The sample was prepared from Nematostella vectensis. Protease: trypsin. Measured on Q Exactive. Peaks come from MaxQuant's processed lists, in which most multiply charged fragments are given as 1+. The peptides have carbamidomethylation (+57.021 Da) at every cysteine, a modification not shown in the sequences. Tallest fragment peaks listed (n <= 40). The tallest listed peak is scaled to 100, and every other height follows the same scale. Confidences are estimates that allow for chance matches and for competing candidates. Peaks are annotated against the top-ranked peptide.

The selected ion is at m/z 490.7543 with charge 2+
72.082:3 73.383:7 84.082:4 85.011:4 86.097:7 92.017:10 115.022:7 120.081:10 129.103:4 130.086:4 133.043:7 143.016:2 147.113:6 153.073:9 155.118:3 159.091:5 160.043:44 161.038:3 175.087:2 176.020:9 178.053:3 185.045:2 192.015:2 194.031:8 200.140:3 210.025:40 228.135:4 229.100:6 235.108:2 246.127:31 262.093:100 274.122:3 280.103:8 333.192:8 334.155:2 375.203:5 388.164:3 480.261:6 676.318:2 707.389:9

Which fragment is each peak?
147.113 y1 +K, 333.192 y2 +W, 480.261 y3 +F, 707.389 y5 +NI, 274.122 b2 +CI, 388.164 b3 +N, 129.103 y1-H2O, 130.086 y1-NH3, 133.043 a1, 246.127 a2, 375.203 int. NIF, 84.082 imm K-NH3, 86.097 imm L/I, 120.081 imm F, 159.091 imm W

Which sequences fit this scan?
CINIFWK - 0.98

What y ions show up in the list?
y1, y2, y3 and y5.

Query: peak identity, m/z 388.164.
m/z 388.164 is labelled b3, which refers to the first 3 residues (CIN), charge 1+.

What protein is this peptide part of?
MAM and LDL-receptor class A domain-containing protein (NEMVEDRAFT_v1g239043, A7RL31), residues 3645 to 3651.

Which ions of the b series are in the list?
b2 and b3.